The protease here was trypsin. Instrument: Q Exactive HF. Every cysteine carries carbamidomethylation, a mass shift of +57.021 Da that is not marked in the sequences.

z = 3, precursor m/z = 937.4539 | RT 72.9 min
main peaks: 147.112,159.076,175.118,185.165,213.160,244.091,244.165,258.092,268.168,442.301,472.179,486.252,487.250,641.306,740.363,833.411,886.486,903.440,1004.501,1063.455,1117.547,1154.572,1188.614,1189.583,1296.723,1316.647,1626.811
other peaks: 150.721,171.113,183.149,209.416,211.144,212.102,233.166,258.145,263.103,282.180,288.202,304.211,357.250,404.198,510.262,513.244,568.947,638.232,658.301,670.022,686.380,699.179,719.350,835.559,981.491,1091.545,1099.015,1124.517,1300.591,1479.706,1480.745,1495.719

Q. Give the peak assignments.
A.
175.118 → y1
513.244 → y4
641.306 → y5
903.440 → y7
1004.501 → y8
1117.547 → y9
1188.614 → y10
1316.647 → y11
1479.706 → y12
740.363 → y12^2
1626.811 → y13
1099.015 → y18^2
213.160 → b2
486.252 → b5
282.180 → b3-H2O
185.165 → a2
472.179 → internal PCVD

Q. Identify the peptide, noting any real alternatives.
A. VISADQPCVDVFYQALTYVQSNHR (99%)

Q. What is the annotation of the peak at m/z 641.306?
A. The peak at m/z 641.306 belongs to y5, i.e. the last 5 residues (QSNHR), charge 1+.